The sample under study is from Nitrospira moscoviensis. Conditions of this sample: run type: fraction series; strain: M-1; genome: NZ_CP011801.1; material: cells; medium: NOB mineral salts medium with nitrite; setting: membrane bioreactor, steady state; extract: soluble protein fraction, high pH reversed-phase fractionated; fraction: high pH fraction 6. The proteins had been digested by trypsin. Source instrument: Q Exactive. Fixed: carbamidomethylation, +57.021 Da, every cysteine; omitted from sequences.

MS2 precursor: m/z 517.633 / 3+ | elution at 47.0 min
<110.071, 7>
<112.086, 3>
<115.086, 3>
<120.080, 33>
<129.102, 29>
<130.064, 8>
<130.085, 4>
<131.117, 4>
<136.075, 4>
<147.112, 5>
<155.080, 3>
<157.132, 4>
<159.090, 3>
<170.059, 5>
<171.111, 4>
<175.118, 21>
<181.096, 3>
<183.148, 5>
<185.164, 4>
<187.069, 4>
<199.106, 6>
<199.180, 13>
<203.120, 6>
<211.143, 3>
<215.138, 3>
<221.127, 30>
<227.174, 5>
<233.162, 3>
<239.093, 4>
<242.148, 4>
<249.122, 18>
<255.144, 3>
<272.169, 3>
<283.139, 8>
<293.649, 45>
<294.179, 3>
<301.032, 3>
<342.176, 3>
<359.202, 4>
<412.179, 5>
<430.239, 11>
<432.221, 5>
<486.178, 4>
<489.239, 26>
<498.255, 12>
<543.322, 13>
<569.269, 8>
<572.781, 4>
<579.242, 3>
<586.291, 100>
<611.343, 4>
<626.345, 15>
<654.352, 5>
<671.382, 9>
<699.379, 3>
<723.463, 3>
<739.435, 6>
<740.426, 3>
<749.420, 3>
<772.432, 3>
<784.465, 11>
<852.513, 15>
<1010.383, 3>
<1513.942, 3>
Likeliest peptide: ILKPTLGEIPGQER
Estimated confidence: high, 99%
Elemental formula: C69H119N19O21 | Monoisotopic mass: 1549.8828 Da | Cleavages seen: 6 of 13 | Protein: Precorrin-2 C(20)-methyltransferase (cobI, A0A0K2GAM2) | Organism: Nitrospira moscoviensis | Precursor neutral mass: 1549.877 Da
Fragment ions: 112.086 [immonium R-NH3] | 155.080 [int(PG)] | 171.111 [int(LG)] | 175.118 [y1] | 181.096 [int(PT-H2O)] | 183.148 [int(IP-CO)] | 187.069 [int(GE)] | 199.106 [int(PT)] | 199.180 [a2] | 211.143 [int(IP)] | 215.138 [int(TL)] | 227.174 [b2] | 283.139 [int(PGQ)] | 293.649 [y5++] | 412.179 [int(PGQE)] | 432.221 [y3] | 489.239 [y4] | 498.255 [int(PTLGE)] | 569.269 [y5-NH3] | 586.291 [y5] | 654.352 [y12-NH3++] | 699.379 [y6] | 852.513 [b8]
Probably co-isolated: TFIQLAPSR, charge 2, m/z 516.79; its peaks: 249.122 [b2] | 359.202 [y3] | 430.239 [y4] | 543.322 [y5] | 671.382 [y6] | 784.465 [y7]